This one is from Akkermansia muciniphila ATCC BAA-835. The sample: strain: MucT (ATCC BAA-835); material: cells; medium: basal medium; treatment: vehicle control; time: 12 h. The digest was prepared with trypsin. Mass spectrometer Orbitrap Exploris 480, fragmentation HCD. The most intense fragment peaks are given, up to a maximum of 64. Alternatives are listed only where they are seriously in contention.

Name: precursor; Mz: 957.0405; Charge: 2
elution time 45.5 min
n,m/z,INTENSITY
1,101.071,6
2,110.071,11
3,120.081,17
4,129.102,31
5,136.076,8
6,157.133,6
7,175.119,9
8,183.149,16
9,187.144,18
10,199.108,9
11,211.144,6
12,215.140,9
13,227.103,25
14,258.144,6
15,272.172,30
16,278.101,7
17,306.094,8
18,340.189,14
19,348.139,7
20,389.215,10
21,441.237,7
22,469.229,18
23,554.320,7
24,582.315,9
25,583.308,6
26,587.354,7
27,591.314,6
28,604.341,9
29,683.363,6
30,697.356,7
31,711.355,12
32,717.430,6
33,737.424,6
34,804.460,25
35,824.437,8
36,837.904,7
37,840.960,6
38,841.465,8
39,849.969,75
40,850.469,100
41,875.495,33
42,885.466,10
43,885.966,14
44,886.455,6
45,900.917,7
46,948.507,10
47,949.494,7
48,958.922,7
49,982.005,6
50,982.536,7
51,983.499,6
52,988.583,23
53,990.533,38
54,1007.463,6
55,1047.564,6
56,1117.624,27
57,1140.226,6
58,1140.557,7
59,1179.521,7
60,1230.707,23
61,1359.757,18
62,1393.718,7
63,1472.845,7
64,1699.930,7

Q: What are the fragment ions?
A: 175.119 [y1 +R]; 604.341 [y5]; 717.430 [y6 +L]; 804.460 [y7 +S]; 875.495 [y8 +A]; 988.583 [y9 +L]; 1117.624 [y10 +E]; 1230.707 [y11 +L]; 1359.757 [y12 +E]; 1472.845 [y13 +L]; 849.969 [y15(2+) +PE]; 215.140 [b2 +TL]; 441.237 [b4 +PE]; 554.320 [b5 +L]; 683.363 [b6 +E]; 840.960 [y15-H2O(2+)]; 187.144 [a2]; 340.189 [internal LPE]; 469.229 [internal PELE]; 582.315 [internal PELEL]; 711.355 [internal PELELE]; 841.465 [y15-H2O(2+) M+1]; 850.469 [y15(2+) M+1]

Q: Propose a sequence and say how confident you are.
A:
- TLPELELELASLTEKAR (very likely)

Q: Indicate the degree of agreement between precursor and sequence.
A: With a calculated m/z of 957.0331, the error comes to +7.7 ppm.

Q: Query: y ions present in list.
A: y1, y5, y6, y7, y8, y9, y10, y11, y12, y13 and y15.